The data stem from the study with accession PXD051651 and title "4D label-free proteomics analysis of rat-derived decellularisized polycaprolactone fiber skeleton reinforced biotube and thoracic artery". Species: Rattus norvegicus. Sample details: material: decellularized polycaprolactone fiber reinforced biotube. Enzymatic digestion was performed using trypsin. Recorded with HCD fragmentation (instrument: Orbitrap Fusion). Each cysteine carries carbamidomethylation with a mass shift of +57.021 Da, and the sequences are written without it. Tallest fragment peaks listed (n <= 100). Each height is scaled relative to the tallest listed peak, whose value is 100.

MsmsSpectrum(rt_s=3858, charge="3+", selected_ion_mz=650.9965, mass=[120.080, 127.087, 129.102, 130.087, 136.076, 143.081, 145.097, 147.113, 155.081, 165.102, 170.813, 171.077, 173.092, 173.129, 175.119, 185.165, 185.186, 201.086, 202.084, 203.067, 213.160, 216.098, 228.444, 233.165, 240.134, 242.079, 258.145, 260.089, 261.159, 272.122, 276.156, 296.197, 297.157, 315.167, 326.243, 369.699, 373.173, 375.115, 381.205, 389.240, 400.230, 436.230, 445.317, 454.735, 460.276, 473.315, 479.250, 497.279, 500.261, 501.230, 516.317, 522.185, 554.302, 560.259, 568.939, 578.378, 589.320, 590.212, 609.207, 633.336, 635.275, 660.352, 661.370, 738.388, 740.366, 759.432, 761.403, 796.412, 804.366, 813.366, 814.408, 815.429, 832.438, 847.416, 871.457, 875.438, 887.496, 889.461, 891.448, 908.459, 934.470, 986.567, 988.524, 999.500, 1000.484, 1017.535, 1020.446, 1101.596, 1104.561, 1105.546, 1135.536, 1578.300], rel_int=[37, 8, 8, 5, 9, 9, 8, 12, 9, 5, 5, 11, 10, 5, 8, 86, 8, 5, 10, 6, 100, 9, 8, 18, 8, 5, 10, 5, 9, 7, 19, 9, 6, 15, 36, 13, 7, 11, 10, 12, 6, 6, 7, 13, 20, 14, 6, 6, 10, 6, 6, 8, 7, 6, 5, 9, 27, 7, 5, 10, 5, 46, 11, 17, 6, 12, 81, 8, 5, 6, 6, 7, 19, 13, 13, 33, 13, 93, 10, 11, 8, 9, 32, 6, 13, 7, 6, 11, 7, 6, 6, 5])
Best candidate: VLLFSDGN[+0.9840]SQGATAEAIEK [80%] / VLLFSDGNSQGATAEAIEK as its M+1 isotope [10%]
Either deamidation, or the instrument picked a heavier isotope.
Measured neutral mass: 1949.968 Da
Fragment annotation, assuming the first: 120.080 [immonium F]; 129.102 [y1-H2O]; 130.087 [y1-NH3]; 145.097 [int AT-CO]; 147.113 [y1]; 155.081 [int AT-H2O]; 173.092 [int AT]; 185.165 [a2]; 201.086 [int AE]; 203.067 [int SD]; 213.160 [b2]; 216.098 [int SQ]; 233.165 [int LF-CO]; 242.079 [int SDG-H2O]; 258.145 [y2-H2O]; 260.089 [int SDG]; 261.159 [int LF]; 272.122 [int AEA]; 276.156 [y2]; 326.243 [b3]; 373.173 [int ATAE]; 375.115 [int SDGN[+0.9840]]; 381.205 [y7++]; 389.240 [y3]; 436.230 [y9-H2O++]; 445.317 [a4]; 460.276 [y4]; 473.315 [b4]; 500.261 [y10-H2O++]; 589.320 [y5]; 660.352 [y6]; 761.403 [y7]; 804.366 [y16-H2O++]; 813.366 [y16++]; 832.438 [y8]; 847.416 [b8]; 871.457 [y9-H2O]; 889.461 [y9]; 999.500 [y10-H2O]; 1000.484 [y10-NH3]; 1104.561 [y11]